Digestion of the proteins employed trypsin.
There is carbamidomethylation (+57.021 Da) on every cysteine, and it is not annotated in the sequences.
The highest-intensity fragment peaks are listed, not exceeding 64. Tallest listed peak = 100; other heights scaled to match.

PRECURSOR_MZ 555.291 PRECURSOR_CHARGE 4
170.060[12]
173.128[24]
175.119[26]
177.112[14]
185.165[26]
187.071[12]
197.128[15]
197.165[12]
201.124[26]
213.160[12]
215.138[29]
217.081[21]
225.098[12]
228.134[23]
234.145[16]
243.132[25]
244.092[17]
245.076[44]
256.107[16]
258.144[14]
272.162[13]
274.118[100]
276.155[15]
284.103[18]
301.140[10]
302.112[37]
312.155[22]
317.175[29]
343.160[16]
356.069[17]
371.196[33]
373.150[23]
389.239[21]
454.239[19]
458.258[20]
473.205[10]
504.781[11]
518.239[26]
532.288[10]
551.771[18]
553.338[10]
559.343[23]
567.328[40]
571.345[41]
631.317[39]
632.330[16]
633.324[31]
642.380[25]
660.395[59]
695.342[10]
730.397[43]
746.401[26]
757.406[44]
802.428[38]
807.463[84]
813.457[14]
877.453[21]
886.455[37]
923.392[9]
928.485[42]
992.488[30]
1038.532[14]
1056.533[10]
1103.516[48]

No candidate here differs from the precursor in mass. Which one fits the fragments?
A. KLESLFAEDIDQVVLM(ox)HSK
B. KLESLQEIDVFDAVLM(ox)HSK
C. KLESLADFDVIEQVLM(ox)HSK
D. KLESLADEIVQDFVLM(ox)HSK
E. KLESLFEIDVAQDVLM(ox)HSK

KLESLADEIVQDFVLM(ox)HSK, option D. A count of matched b and y ions gives 7 for A, 6 for B, 8 for C, 11 for D and 6 for E.

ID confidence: 0.99
Identified fragments: 177.112 b3-H2O(2+) | 234.145 y2 | 272.162 int(SLA) | 343.160 int(VQD) | 454.239 y4-CH4SO | 458.258 b4 | 518.239 y4 | 551.771 y9-H2O(2+) | 553.338 b5-H2O | 567.328 y5-CH4SO | 571.345 b5 | 631.317 y5 | 642.380 b6 | 730.397 y6 | 757.406 b7 | 813.457 y7-CH4SO | 877.453 y7 | 886.455 b8 | 928.485 y8-CH4SO | 992.488 y8 | 1103.516 y9-NH3